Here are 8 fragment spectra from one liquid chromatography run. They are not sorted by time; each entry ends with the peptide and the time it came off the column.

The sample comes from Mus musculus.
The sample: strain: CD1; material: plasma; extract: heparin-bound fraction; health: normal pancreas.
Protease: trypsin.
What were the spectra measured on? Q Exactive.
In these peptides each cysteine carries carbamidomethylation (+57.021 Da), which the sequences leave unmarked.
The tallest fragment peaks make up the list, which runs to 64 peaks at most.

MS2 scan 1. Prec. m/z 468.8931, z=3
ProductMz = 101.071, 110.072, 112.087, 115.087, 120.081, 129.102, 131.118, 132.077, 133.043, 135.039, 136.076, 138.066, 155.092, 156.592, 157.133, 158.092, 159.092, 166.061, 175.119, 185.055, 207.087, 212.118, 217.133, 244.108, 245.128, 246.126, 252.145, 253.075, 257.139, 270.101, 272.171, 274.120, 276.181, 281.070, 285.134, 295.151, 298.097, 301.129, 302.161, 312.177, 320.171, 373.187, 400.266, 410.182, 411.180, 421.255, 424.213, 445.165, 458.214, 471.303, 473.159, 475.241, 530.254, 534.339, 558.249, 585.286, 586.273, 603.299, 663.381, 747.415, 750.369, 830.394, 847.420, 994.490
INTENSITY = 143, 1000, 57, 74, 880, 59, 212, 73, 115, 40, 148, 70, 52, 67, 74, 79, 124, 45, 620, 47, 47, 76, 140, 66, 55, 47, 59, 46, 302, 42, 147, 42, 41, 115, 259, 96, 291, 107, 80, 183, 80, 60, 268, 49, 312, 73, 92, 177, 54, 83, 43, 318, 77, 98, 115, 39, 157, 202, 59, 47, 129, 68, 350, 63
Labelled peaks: 175.119 [y1] | 312.177 [y2] | 156.592 [y2^2] | 475.241 [y3] | 603.299 [y4] | 750.369 [y5] | 847.420 [y6] | 424.213 [y6^2] | 994.490 [y7] | 274.120 [b2] | 411.180 [b3] | 558.249 [b4] | 158.092 [y1-NH3] | 295.151 [y2-NH3] | 458.214 [y3-NH3] | 585.286 [y4-H2O] | 586.273 [y4-NH3] | 830.394 [y6-NH3] | 246.126 [a2] | 530.254 [a4] | 217.133 [internal FP-CO] | 245.128 [internal FP] | 257.139 [internal HF-CO] | 270.101 [internal CH-CO] | 285.134 [internal HF] | 298.097 [internal CH] | 301.129 [internal YH] | 373.187 [internal PFQ] | 445.165 [internal CHF] | 101.071 [imm Q] | 110.072 [imm H] | 112.087 [imm R-NH3] | 120.081 [imm F] | 133.043 [imm C(cam)] | 136.076 [imm Y]
Leading candidate: LCHFPFQYHR (high)
RT (min): 36.3

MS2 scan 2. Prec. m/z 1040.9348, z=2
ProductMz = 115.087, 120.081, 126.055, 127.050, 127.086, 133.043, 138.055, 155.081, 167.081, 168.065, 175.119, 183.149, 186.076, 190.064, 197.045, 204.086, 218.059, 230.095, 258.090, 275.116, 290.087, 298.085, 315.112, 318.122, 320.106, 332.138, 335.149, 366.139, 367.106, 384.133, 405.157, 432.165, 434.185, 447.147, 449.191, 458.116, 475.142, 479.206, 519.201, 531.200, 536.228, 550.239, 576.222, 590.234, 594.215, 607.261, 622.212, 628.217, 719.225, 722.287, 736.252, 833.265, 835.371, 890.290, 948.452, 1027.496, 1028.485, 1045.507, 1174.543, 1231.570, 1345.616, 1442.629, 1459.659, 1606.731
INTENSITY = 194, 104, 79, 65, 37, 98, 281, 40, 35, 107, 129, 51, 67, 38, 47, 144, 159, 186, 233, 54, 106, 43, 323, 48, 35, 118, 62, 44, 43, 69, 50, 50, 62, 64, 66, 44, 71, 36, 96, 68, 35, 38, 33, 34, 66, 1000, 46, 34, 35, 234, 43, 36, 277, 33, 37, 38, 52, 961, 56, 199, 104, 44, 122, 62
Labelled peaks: 175.119 [y1] | 335.149 [y2] | 449.191 [y3] | 550.239 [y4] | 607.261 [y5] | 722.287 [y6] | 835.371 [y7] | 948.452 [y8] | 1045.507 [y9] | 1174.543 [y10] | 1231.570 [y11] | 1345.616 [y12] | 1459.659 [y13] | 1606.731 [y14] | 218.059 [b2] | 315.112 [b3] | 475.142 [b4] | 622.212 [b5] | 736.252 [b6] | 318.122 [y2-NH3] | 432.165 [y3-NH3] | 590.234 [y5-NH3] | 1027.496 [y9-H2O] | 1028.485 [y9-NH3] | 1442.629 [y13-NH3] | 719.225 [b6-NH3] | 833.265 [b7-NH3] | 890.290 [b8-NH3] | 133.043 [a1] | 190.064 [a2] | 447.147 [a4] | 594.215 [a5] | 127.086 [internal GP-CO] | 155.081 [internal GP] | 230.095 [internal PC-CO] | 258.090 [internal PC] | 405.157 [internal PCF] | 519.201 [internal PCFN] | 120.081 [imm F]
Leading candidate: CGPCFNNGEPILDGTNCR (high)
RT (min): 46.4

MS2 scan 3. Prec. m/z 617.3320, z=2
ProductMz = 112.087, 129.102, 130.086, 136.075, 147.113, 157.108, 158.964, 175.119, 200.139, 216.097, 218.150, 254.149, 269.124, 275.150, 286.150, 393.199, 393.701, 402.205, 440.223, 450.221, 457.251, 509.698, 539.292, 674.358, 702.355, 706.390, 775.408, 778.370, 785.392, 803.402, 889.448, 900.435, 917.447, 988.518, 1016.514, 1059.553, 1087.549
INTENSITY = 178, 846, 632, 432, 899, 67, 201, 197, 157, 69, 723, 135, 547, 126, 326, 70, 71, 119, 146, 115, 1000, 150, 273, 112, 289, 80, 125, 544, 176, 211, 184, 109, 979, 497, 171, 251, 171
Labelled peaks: 147.113 [y1] | 218.150 [y2] | 286.150 [b2] | 440.223 [b4] | 539.292 [b5] | 702.355 [b6] | 803.402 [b7] | 402.205 [b7^2] | 917.447 [b8] | 1016.514 [b9] | 1087.549 [b10] | 129.102 [y1-H2O] | 130.086 [y1-NH3] | 200.139 [y2-H2O] | 269.124 [b2-NH3] | 785.392 [b7-H2O] | 393.199 [b7-H2O^2] | 450.221 [b8-H2O^2] | 674.358 [a6] | 775.408 [a7] | 889.448 [a8] | 988.518 [a9] | 1059.553 [a10] | 216.097 [internal TN] | 254.149 [internal PGV] | 112.087 [imm R-NH3] | 136.075 [imm Y] | 393.701 [b7-H2O^2 13C]
Leading candidate: ERPGVYTNVAK (high)
RT (min): 23.5

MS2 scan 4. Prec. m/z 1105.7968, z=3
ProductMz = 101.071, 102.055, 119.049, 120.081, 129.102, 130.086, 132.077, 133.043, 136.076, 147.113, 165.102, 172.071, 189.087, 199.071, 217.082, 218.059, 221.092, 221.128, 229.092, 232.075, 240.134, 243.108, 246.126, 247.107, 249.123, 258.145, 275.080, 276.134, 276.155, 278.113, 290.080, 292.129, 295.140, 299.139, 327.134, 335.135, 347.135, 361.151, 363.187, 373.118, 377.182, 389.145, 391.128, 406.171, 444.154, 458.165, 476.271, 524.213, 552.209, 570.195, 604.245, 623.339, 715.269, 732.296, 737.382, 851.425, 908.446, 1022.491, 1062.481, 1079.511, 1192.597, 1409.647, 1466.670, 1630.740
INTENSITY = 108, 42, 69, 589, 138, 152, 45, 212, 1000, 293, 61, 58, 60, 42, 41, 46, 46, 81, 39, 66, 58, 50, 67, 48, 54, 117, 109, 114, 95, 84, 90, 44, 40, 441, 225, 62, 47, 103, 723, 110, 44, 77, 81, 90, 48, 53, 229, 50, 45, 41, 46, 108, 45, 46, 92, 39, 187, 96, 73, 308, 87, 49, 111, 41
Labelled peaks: 147.113 [y1] | 276.155 [y2] | 363.187 [y3] | 476.271 [y4] | 623.339 [y5] | 737.382 [y6] | 851.425 [y7] | 908.446 [y8] | 1022.491 [y9] | 1079.511 [y10] | 1192.597 [y11] | 1409.647 [y13] | 1466.670 [y14] | 327.134 [b2] | 604.245 [b4] | 732.296 [b6] | 129.102 [y1-H2O] | 130.086 [y1-NH3] | 258.145 [y2-H2O] | 1062.481 [y10-NH3] | 715.269 [b6-NH3] | 299.139 [a2] | 172.071 [internal NG] | 189.087 [internal SE-CO] | 199.071 [internal SE-H2O] | 217.082 [internal SE] | 218.059 [internal GC] | 221.092 [internal YG] | 221.128 [internal TF-CO] | 229.092 [internal NN] | 232.075 [internal AC] | 243.108 [internal NGA] | 249.123 [internal TF] | 275.080 [internal GGC] | 276.134 [internal FQ] | 278.113 [internal YN] | 290.080 [internal CE] | 292.129 [internal QY] | 335.135 [internal YNG] | 361.151 [internal ASMA] | 373.118 [internal CET-H2O] | 377.182 [internal TFQ] | 391.128 [internal CET] | 406.171 [internal YNGA] | 101.071 [imm Q] | 102.055 [imm E] | 120.081 [imm F] | 133.043 [imm C(cam)] | 136.076 [imm Y]
Leading candidate: YYYNGASMACETFQYGGCLGNGNNFISEK (high)
RT (min): 61.6

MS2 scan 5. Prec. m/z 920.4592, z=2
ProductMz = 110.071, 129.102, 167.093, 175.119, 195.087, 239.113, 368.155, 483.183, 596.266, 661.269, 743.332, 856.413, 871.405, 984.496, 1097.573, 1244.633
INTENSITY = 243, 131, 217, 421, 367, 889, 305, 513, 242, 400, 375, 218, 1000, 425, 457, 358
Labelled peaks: 175.119 [y1] | 661.269 [y5] | 871.405 [y7] | 984.496 [y8] | 1097.573 [y9] | 1244.633 [y10] | 239.113 [b2] | 368.155 [b3] | 483.183 [b4] | 596.266 [b5] | 743.332 [b6] | 856.413 [b7] | 110.071 [imm H]
Leading candidate: THEDLFIIPIPNCDR (high)
RT (min): 58.1

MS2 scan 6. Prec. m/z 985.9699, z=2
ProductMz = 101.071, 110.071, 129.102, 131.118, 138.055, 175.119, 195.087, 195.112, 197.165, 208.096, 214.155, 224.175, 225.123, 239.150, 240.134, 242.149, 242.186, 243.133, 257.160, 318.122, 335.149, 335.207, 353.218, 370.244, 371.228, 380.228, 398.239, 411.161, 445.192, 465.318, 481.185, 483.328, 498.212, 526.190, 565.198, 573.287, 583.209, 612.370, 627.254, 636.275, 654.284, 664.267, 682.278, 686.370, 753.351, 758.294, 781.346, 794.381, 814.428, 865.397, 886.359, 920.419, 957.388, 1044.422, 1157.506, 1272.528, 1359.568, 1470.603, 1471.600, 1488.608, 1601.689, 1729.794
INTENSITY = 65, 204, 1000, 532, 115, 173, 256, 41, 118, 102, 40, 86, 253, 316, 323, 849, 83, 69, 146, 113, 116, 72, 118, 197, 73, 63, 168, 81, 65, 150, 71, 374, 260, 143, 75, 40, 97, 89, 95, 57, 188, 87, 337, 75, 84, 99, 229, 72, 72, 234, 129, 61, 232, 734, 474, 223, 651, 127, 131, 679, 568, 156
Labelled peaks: 175.119 [y1] | 335.149 [y2] | 498.212 [y3] | 627.254 [y4] | 758.294 [y5] | 886.359 [y6] | 957.388 [y7] | 1044.422 [y8] | 1157.506 [y9] | 1272.528 [y10] | 1359.568 [y11] | 1488.608 [y12] | 1601.689 [y13] | 1729.794 [y14] | 865.397 [y14^2] | 242.149 [b2] | 370.244 [b3] | 483.328 [b4] | 612.370 [b5] | 814.428 [b7] | 318.122 [y2-NH3] | 481.185 [y3-NH3] | 1470.603 [y12-H2O] | 920.419 [y15-H2O^2] | 225.123 [b2-NH3] | 353.218 [b3-NH3] | 465.318 [b4-H2O] | 214.155 [a2] | 242.186 [internal KL] | 243.133 [internal LE] | 257.160 [internal QK] | 371.228 [internal KLE] | 445.192 [internal LESD] | 101.071 [imm Q] | 1471.600 [y12-H2O 13C]
Leading candidate: IQKLESDISAQMEYCR (high)
RT (min): 41.5

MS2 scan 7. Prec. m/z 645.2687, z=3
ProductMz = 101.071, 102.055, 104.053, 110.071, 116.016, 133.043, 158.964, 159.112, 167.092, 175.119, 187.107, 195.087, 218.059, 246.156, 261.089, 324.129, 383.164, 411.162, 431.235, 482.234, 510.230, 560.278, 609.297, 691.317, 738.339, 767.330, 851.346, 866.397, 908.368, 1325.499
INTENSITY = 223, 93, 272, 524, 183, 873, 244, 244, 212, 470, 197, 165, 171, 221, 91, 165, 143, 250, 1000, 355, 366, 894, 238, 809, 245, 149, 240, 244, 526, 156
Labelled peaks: 175.119 [y1] | 246.156 [y2] | 431.235 [y4] | 560.278 [y5] | 691.317 [y6] | 851.346 [y7] | 908.368 [y8] | 1325.499 [y11] | 187.107 [b2] | 510.230 [b5] | 609.297 [b6] | 738.339 [b7] | 866.397 [b8] | 159.112 [a2] | 482.234 [a5] | 167.092 [internal GH-CO] | 195.087 [internal GH] | 218.059 [internal CG] | 261.089 [internal ME] | 324.129 [internal EGH] | 411.162 [internal SEGH] | 101.071 [imm Q] | 102.055 [imm E] | 104.053 [imm M] | 110.071 [imm H] | 133.043 [imm C(cam)]
Leading candidate: VSEGHVEQCGCMEGQAR (high)
RT (min): 23.4

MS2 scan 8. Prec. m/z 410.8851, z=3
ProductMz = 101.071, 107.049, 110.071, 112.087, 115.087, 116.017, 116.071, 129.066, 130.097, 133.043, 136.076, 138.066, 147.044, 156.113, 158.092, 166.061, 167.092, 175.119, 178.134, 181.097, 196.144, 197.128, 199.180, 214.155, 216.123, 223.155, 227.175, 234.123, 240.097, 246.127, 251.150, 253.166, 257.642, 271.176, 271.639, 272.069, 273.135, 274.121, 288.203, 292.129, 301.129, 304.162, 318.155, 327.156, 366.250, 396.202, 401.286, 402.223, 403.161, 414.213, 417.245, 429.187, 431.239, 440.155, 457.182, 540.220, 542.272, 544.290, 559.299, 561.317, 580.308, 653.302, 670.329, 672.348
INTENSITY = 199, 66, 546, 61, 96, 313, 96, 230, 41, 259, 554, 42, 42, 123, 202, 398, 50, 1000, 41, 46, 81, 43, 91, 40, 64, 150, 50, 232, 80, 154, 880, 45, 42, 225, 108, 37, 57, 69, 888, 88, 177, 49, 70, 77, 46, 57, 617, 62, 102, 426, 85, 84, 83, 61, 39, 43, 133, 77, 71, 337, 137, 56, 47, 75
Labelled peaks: 175.119 [y1] | 288.203 [y2] | 401.286 [y3] | 561.317 [y4] | 251.150 [b2] | 414.213 [b3] | 542.272 [b4] | 271.639 [b4^2] | 670.329 [b5] | 158.092 [y1-NH3] | 271.176 [y2-NH3] | 544.290 [y4-NH3] | 672.348 [y5-NH3] | 396.202 [b3-H2O] | 653.302 [b5-NH3] | 327.156 [b5-NH3^2] | 223.155 [a2] | 199.180 [internal LL-CO] | 227.175 [internal LL] | 246.127 [internal CL-CO] | 273.135 [internal HY-CO] | 274.121 [internal CL] | 292.129 [internal YQ] | 301.129 [internal HY] | 429.187 [internal HYQ] | 101.071 [imm Q] | 110.071 [imm H] | 112.087 [imm R-NH3] | 133.043 [imm C(cam)] | 136.076 [imm Y]
Leading candidate: IHYQQCLLR (high)
RT (min): 31.9